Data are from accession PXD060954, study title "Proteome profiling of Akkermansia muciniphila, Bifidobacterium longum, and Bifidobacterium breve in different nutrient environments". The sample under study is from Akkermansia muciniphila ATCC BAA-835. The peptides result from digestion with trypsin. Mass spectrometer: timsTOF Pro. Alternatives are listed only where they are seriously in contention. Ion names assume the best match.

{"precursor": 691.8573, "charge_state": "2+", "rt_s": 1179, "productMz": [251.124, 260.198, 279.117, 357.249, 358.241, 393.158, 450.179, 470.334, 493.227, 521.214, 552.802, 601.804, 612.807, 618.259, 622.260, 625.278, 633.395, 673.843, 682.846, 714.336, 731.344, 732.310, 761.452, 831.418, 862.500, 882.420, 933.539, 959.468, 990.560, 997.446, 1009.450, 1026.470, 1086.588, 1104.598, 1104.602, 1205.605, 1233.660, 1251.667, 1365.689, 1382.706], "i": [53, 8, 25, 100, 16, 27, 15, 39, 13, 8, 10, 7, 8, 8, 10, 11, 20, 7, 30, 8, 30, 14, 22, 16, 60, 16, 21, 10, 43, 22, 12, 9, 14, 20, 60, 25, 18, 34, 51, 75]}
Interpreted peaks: y3 (357.249), prec (1382.706), y10 (1104.602), y7 (862.500), a2 (251.124), y9 (990.560), y4 (470.334), y11 (1251.667), prec-H2O++ (682.846), b3 (393.158), b2 (279.117), y6 (761.452), y8 (933.539), y5 (633.395), y11-H2O (1233.660), b4 (450.179), b7-H2O (732.310), y10-H2O (1086.588), b9-NH3 (1009.450), b6 (622.260), y10++ (552.802), b9 (1026.470), b5 (521.214), y2 (260.198)
Likeliest peptide: MFNGATQYLPLK
Estimated probability: 99%
Other possibilities: none
PTMs: none; Formula: C64H99N15O17S; Source protein: Protein translocase subunit SecY (secY, B2UQN0); Position in protein: 272-283; Taxon: Akkermansia muciniphila; Order not shown by the fragments: L11-K12